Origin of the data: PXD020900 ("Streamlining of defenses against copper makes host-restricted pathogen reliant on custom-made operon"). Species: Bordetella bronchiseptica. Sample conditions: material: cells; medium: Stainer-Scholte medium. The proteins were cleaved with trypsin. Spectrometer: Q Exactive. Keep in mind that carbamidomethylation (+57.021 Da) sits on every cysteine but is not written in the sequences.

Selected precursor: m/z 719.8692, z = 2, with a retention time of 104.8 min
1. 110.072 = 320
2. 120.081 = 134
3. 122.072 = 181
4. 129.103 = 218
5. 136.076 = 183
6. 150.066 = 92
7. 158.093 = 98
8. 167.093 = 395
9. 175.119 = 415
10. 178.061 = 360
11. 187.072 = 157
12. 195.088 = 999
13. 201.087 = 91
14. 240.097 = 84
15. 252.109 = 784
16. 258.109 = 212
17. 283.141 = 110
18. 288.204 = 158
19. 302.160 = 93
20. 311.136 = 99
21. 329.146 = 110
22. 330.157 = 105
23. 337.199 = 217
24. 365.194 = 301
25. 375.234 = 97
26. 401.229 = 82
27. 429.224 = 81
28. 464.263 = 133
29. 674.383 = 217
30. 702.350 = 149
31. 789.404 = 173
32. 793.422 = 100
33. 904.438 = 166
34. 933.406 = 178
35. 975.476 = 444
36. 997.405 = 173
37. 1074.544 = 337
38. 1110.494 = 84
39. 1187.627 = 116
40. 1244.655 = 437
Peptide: GHGLVADDAVELSR
Certainty: 0.99
Mods: none
Formula: C60H99N19O22
Precursor error: +1.8 ppm
Cleavages seen: 9 of 13
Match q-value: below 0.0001
Source protein: HPr kinase/phosphorylase (hprK, Q7U381)
Residues: 170-183
Observed mass: 1437.724 Da
Ions assigned: [(110.072, "immonium H"), (158.093, "y1-17"), (167.093, "a2"), (175.119, "y1"), (187.072, "int(AD)"), (195.088, "b2"), (252.109, "b3"), (337.199, "a4"), (365.194, "b4"), (375.234, "y3"), (464.263, "b5"), (674.383, "y6"), (789.404, "y7"), (904.438, "y8"), (975.476, "y9"), (1074.544, "y10"), (1187.627, "y11"), (1244.655, "y12")]